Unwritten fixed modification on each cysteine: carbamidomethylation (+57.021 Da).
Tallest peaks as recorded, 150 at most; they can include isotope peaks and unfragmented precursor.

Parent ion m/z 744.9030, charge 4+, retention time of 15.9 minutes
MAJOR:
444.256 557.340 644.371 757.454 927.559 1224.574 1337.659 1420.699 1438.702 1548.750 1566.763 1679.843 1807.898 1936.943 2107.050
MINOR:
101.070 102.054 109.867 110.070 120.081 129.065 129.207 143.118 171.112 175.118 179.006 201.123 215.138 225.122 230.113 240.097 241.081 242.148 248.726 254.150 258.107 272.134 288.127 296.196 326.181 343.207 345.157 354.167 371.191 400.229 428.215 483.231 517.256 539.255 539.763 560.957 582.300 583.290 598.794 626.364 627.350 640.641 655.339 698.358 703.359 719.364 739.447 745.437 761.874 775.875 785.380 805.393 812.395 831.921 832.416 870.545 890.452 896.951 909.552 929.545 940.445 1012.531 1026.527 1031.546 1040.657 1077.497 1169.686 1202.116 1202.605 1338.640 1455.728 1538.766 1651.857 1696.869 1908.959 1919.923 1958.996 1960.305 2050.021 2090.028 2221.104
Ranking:
#1 RDPNVTEQHFLTQLQELGILSLTPAR (0.99)
PTMs: none
Chemical formula: C131H214N38O41
Precursor error: +0.0 ppm
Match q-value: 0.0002
Observed mass: 2975.583 Da
Order not fixed by the main ion series: R1-D2, P3-N4, T6-E7, P24-A25
Ion assignments: {"101.070": "Q immonium", "102.054": "E immonium", "110.070": "H immonium", "120.081": "F immonium", "143.118": "internal LG-CO", "171.112": "internal LG", "175.118": "y1", "201.123": "internal VT", "215.138": "internal LT", "230.113": "internal TQ", "240.097": "internal EQ-H2O", "242.148": "internal QL", "258.107": "internal EQ", "272.134": "b2", "326.181": "y3-NH3", "343.207": "y3", "371.191": "internal LQE", "428.215": "internal QELG", "444.256": "y4", "483.231": "b4", "539.255": "b9²⁺", "557.340": "y5", "582.300": "b5", "626.364": "y6-H2O", "627.350": "y6-NH3", "644.371": "y6", "739.447": "y7-H2O", "757.454": "y7", "812.395": "b7", "831.921": "b14-NH3²⁺", "832.416": "b14-NH3²⁺ M+1", "870.545": "y8", "909.552": "y9-H2O", "927.559": "y9", "940.445": "b8", "1077.497": "b9", "1169.686": "y11", "1202.116": "b21-NH3²⁺", "1224.574": "b10", "1337.659": "b11", "1420.699": "b12-H2O", "1438.702": "b12", "1538.766": "a13", "1548.750": "b13-H2O", "1566.763": "b13", "1651.857": "a14", "1679.843": "b14", "1807.898": "b15", "1908.959": "a16", "1919.923": "b16-NH3", "1936.943": "b16", "2050.021": "b17", "2090.028": "b18-NH3", "2107.050": "b18"}

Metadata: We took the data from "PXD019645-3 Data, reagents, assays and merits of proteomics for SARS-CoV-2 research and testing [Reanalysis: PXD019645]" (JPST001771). Sample conditions: material: cells. Digestion protease: trypsin. Instrument | Orbitrap Fusion Lumos.